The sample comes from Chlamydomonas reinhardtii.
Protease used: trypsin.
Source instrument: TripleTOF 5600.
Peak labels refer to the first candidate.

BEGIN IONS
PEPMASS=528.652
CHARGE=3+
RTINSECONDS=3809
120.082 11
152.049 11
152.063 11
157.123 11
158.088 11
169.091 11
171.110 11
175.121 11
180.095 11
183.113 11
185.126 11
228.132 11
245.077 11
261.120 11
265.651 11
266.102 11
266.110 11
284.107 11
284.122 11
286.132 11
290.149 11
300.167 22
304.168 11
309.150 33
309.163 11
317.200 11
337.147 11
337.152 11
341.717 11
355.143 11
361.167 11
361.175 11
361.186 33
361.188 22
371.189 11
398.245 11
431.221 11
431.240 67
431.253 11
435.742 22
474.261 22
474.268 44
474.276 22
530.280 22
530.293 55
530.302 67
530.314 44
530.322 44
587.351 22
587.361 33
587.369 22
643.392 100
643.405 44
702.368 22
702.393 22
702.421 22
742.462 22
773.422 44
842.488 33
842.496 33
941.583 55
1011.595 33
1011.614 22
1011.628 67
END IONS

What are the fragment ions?
y1 (175.12), b2 (185.13), y5++ (265.65), y3-NH3 (300.17), y3 (317.20), int. KPTA (398.25), y4 (431.24), y5 (530.30), y6 (643.39), y7 (742.46), b8 (842.49), y10 (1011.60)

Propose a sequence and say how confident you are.
LALM[Oxidation]KPTAVLVNAAR
Reliability: 99%